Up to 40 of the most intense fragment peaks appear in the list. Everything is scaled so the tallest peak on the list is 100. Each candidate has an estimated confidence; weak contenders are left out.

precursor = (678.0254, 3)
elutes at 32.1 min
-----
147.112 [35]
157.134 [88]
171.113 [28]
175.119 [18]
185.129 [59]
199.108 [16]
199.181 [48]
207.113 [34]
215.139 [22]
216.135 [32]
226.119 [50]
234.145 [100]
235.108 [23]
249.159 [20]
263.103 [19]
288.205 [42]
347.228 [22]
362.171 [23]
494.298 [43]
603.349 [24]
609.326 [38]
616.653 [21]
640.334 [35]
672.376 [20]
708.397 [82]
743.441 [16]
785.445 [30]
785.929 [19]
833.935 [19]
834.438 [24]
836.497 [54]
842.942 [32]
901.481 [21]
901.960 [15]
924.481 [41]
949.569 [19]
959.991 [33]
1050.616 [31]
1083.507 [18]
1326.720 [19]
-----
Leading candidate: IAYS(fo)KDFETLKVDFLSK (85%)
Mods: formylation on S4
Monoisotopic mass: 2031.0565 Da
Intensity explained: 75%
Cleavages seen: 14 of 16
Source protein: Glutathione S-transferase class-mu 26 kDa isozyme (P08515)
Organism: Schistosoma japonicum
Assigned peaks:
y1+ 147.11
y2+ 234.15
y3+ 347.23
y4+ 494.30
y5+ 609.33
y6+ 708.40
y7+ 836.50
y8+ 949.57
y9+ 1050.62
y11+ 1326.72
y13++ 785.45
y14++ 842.94
y15++ 924.48
y15+++ 616.65
y16++ 959.99
y16+++ 640.33
b2+ 185.13
b9+ 1083.51
y2-H2O+ 216.14
y14-H2O++ 833.94
y14-NH3++ 834.44
a2+ 157.13
internal-AY-CO 207.11
internal-TL 215.14
internal-AY 235.11
internal-DF 263.10
internal-VDF 362.17

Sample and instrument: The material is from Homo sapiens. Sample details: material: cell lysate GST pull-down; extract: GST affinity purification, tryptic peptides. Peptides were produced with trypsin as the protease. Instrument: Q Exactive; fragmentation: HCD.